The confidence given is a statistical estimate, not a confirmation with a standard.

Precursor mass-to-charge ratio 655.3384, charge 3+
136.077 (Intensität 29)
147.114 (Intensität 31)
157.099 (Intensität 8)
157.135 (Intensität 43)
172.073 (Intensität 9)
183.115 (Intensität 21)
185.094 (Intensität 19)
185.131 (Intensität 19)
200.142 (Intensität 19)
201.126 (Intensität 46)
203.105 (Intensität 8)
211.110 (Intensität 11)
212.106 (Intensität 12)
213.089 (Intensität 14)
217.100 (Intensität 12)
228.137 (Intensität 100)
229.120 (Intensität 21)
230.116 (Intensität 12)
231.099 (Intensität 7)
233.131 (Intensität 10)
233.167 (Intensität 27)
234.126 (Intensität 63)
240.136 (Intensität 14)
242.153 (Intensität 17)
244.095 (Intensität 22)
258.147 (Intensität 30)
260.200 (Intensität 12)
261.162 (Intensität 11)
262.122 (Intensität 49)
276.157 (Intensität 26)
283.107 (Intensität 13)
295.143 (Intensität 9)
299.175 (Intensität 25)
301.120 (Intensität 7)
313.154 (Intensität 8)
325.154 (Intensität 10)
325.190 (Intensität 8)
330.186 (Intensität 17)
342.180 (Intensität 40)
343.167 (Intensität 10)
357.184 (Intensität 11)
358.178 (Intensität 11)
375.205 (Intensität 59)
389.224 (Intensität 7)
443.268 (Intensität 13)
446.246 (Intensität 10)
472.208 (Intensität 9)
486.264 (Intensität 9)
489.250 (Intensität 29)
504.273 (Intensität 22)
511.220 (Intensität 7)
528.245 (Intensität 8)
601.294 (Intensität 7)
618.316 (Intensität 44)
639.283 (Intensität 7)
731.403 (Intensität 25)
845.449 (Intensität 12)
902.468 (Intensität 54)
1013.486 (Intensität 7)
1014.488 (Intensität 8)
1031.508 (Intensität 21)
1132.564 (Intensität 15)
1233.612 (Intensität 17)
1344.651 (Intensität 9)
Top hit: no peptide assigned

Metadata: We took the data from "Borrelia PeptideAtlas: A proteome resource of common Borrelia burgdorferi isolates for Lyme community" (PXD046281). The sample was obtained from Borreliella burgdorferi. Sample details: strain: B31; time: stationary phase; method: Q Exactive.